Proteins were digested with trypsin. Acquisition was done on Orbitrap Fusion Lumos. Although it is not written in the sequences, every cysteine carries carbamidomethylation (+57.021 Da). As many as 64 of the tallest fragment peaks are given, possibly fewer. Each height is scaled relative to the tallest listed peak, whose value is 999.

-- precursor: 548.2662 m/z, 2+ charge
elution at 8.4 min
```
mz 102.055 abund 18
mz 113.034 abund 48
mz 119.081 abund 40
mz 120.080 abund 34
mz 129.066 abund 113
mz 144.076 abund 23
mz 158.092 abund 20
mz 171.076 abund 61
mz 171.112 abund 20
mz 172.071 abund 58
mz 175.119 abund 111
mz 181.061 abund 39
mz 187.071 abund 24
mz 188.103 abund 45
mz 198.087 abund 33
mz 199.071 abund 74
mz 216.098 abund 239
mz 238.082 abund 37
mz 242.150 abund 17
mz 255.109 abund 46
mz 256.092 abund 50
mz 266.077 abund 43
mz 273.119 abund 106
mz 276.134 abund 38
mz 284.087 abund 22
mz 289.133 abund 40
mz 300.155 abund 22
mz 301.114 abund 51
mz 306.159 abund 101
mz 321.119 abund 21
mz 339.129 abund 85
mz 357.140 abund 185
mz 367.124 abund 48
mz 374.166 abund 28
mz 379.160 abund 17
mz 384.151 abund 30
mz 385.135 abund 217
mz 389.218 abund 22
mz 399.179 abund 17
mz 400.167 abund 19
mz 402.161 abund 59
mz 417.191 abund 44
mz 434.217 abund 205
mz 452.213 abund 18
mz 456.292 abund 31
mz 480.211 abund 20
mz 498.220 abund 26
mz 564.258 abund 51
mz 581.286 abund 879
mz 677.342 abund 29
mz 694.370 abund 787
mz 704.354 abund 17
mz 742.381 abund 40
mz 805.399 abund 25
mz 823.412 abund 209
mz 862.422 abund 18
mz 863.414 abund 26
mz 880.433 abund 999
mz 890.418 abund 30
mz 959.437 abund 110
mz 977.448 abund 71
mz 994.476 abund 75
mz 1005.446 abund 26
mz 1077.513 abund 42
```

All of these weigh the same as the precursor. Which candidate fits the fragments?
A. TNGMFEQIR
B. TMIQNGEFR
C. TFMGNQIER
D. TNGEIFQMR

D, that is, TNGEIFQMR.

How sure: almost certain
Peak assignments: y7 at 880.433; y4 at 581.286; y5 at 694.370; b2 at 216.098; b4-NH3 at 385.135; y6 at 823.412; y3 at 434.217; y1 at 175.119; b3 at 273.119; y2 at 306.159; y8 at 994.476; b2-NH3 at 199.071; y8-NH3 at 977.448; b4 at 402.161; NG internal at 172.071; y4-NH3 at 564.258; NGE internal at 301.114; b3-NH3 at 256.092; b3-H2O at 255.109; a2 at 188.103; y3-NH3 at 417.191; y2-NH3 at 289.133; FQ internal at 276.134; immonium F at 120.080; b2-H2O at 198.087; b4-H2O at 384.151; y5-NH3 at 677.342; a4 at 374.166; b5-NH3 at 498.220; y7-NH3 at 863.414; y6-H2O at 805.399; GE internal at 187.071; NG-CO internal at 144.076; IFQ internal at 389.218; GEI internal at 300.155; y1-NH3 at 158.092; y7-H2O at 862.422; immonium E at 102.055